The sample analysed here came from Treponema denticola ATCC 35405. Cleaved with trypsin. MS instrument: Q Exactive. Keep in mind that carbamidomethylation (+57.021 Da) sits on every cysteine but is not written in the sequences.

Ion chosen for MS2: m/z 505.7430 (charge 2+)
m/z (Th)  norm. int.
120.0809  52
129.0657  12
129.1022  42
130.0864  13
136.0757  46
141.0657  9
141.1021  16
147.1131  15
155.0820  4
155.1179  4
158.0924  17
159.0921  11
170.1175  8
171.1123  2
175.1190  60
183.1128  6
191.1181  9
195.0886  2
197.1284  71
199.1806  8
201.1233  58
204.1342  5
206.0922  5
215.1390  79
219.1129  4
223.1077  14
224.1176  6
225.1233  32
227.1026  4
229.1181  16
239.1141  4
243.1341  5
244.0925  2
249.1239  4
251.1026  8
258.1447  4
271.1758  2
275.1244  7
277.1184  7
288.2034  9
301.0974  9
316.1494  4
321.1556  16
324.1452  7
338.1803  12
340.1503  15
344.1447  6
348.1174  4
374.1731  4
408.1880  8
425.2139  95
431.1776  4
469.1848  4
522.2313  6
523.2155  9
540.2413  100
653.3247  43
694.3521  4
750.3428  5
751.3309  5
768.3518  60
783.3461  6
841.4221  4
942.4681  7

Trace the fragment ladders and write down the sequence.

Neutral mass 1009.471 Da (precursor m/z 505.7430, 2+).

From a start of water plus a proton (19.018), the y ions read from the C-terminal end:
y1 175.1190: +156.1012 = R
y2 338.1803: +163.0613 = Y
y3 425.2139: +87.0336 = S
y4 540.2413: +115.0274 = D
y5 653.3247: +113.0834 = L/I
y6 768.3518: +115.0271 = D
Going from the last y ion to the whole peptide (MH+): 242.13 = tentatively E + L/I, or K + N, order unknown

Result: [gap 242.13]DLDSYR, incomplete where a mass is shown. I and L are not distinguished.

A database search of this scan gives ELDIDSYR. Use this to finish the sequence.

242.13 Da is EL, whose residues add up to 242.127.
The whole peptide comes to 1009.472 Da, against 1009.471 measured.

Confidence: 99%
Fragment ions: {"y4": 540.2413, "y3": 425.2139, "a2": 215.1390, "y6": 768.3518, "y1": 175.1190, "internal-LD-CO": 201.1233, "imm Y": 136.0757, "y5": 653.3247, "b2-H2O": 225.1233, "y1-NH3": 158.0924, "internal-LD": 229.1181, "y2-NH3": 321.1556, "b3-H2O": 340.1503, "internal-SY-CO": 223.1077, "y2": 338.1803, "y4-NH3": 523.2155, "y3-NH3": 408.1880, "internal-SY": 251.1026, "y4-H2O": 522.2313, "internal-DID": 344.1447, "y6-H2O": 750.3428, "b2": 243.1341, "y6-NH3": 751.3309, "internal-IDS": 316.1494, "internal-DIDS": 431.1776}